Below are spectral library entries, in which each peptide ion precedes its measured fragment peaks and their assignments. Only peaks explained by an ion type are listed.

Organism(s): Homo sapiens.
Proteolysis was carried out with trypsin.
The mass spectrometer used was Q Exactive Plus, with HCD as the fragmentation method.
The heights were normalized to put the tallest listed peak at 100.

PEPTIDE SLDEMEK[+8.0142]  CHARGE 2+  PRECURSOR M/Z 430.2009
102.055	2	imm E
104.053	5	imm M
137.117	6	y1-H2O
155.128	10	y1
173.129	100	a2
201.123	10	b2
217.082	3	int(DE-CO)
229.118	1	int(LD)
233.094	1	int(EM-CO)
245.077	18	int(DE)
261.090	5	int(EM)
266.159	9	y2-H2O
284.170	9	y2
316.151	1	b3
358.161	2	int(LDE)
376.117	6	int(DEM)
415.210	10	y3
505.160	2	int(DEME)
526.242	3	y4-H2O
544.253	7	y4
641.267	2	y5-H2O
642.257	2	y5-NH3
659.280	41	y5
772.364	4	y6
Confidence: confident, 99%

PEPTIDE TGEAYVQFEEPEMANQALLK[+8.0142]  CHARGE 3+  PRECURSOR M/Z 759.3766
159.077	22	b2
258.107	18	int(GEA)
268.212	24	y2
288.120	32	b3
314.148	18	int(ANQ)
341.146	11	b4-H2O
358.141	16	int(PEM)
359.156	36	b4
388.149	13	int(FEE-H2O)
405.178	13	int(QFE)
406.161	27	int(FEE)
452.333	17	y4
504.205	18	b5-H2O
522.220	39	b5
561.808	60	y10++
603.278	12	b6-H2O
621.290	36	b6
694.436	35	y6
731.332	12	b7-H2O
749.347	29	b7
765.472	58	y7
1025.559	32	y9
1122.609	100	y10
1154.507	13	b10
1251.661	16	y11
Confidence: confident, 99%

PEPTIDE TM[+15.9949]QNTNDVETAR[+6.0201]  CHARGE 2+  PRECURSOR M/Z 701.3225
181.140	28	y1
185.093	27	b2-CH4SO
249.090	69	b2
252.176	19	y2
276.104	17	int(M[+15.9949]Q)
313.152	16	b3-CH4SO
353.225	37	y3
377.144	18	b3
482.269	56	y4
568.277	23	y10-H2O++
581.335	55	y5
696.369	28	y6
810.406	44	y7
911.449	76	y8
1025.496	92	y9
1135.538	16	y10-H2O
1136.531	77	y10-NH3
1153.545	100	y10
Confidence: confident, 99%